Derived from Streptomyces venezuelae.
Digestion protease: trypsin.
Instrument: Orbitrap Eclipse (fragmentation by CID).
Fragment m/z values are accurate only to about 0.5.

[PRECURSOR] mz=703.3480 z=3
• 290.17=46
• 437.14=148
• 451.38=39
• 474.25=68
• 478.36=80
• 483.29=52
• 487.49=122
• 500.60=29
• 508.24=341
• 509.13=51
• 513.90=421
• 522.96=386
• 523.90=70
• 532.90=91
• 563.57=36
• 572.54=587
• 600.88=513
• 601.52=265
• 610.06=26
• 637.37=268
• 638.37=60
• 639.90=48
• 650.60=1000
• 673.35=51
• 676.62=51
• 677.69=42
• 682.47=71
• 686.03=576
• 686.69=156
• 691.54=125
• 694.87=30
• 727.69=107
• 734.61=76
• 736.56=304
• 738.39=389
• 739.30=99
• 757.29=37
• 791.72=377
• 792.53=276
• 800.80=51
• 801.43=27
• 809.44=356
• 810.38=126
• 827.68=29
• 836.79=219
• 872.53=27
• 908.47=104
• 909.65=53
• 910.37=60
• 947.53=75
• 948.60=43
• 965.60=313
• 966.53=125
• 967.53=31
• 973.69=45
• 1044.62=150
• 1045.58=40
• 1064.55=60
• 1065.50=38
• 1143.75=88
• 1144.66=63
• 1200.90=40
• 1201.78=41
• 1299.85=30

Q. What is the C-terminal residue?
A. R = arginine.

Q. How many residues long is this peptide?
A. Residue count: 17.

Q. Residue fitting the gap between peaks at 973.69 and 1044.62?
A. Spacing 70.93 -> alanine (A), residue mass 71.04.

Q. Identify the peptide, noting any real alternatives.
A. (tmtpro)-TFGFDTAVGVATEAM(ox)DR (confidence 0.99)

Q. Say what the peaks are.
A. 290.17 [y2], 437.14 [y3], 508.24 [y4], 637.37 [y5], 738.39 [y6], 809.44 [y7], 908.47 [y8], 965.60 [y9], 483.29 [y9++], 1064.55 [y10], 532.90 [y10++], 676.62 [y13++], 872.53 [b5], 973.69 [b6], 487.49 [b6++], 1044.62 [b7], 522.96 [b7++], 1143.75 [b8], 572.54 [b8++], 600.88 [b9++], 1299.85 [b10], 650.60 [b10++], 686.03 [b11++], 736.56 [b12++], 836.79 [b14++], 947.53 [y9-H2O], 474.25 [y9-H2O++], 727.69 [b12-H2O++], 827.68 [b14-H2O++], 509.13 [y4 isotope], 638.37 [y5 isotope], 739.30 [y6 isotope], 810.38 [y7 isotope], 909.65 [y8 isotope], 948.60 [y9-H2O isotope], 966.53 [y9 isotope], 1045.58 [b7 isotope], 1065.50 [y10 isotope], 1144.66 [b8 isotope]